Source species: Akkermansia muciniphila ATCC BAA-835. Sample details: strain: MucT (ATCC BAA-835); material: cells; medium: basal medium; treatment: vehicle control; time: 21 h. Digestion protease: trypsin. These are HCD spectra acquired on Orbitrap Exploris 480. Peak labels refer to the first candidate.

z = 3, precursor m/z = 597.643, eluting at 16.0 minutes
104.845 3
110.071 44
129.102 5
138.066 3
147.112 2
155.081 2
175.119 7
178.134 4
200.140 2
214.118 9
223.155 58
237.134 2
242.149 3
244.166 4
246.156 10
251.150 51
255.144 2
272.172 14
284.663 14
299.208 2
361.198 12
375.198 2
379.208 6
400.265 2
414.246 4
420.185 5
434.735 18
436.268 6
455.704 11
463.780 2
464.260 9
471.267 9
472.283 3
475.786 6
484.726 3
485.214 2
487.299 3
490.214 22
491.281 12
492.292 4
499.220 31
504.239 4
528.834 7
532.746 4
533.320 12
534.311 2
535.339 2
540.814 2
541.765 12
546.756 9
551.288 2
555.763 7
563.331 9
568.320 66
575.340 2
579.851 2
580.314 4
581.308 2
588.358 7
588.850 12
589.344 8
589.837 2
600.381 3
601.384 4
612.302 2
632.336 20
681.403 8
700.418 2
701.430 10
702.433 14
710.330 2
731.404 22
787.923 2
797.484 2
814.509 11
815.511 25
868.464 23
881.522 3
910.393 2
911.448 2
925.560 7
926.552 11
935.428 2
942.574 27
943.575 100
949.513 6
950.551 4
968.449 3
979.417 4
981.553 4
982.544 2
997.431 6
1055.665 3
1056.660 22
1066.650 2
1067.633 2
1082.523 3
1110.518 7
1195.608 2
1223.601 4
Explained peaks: {"y1 +R": 175.119, "y2 +A": 246.156, "y4 +PA": 414.246, "y5 +G": 471.267, "y6 +P": 568.320, "y6^2+": 284.663, "y7 +L": 681.403, "y9 +SI": 881.522, "y15^2+": 787.923, "b7^2+": 420.185, "b8 +A": 910.393, "b8^2+": 455.704, "b9 +S": 997.431, "b9^2+": 499.220, "b10 +I": 1110.518, "b10^2+": 555.763, "b11 +L": 1223.601, "b11^2+": 612.302, "y6-NH3": 551.288, "b9-H2O": 979.417, "b9-H2O^2+": 490.214, "b10-H2O^2+": 546.756, "a10": 1082.523, "a11": 1195.608, "imm H": 110.071}
Peptide call: TDEARHEASILPGPAAR (0.99)
PTMs: none
Molecular formula: C75H123N25O26
Calculated monoisotopic mass: 1789.9071 Da
From protein: MotA/TolQ/ExbB proton channel (Amuc_0287, B2UMS3)
Protein positions: 56-72
Protein's organism: Akkermansia muciniphila
Likely also present: HIQLTLSRPK (2+, m/z 596.86): y1 147.112, y2 244.166, b2 251.150, b3 379.208, y3 400.265, y4 487.299, b4 492.292, y5 600.381, y6 701.430, y7 814.509, y8 942.574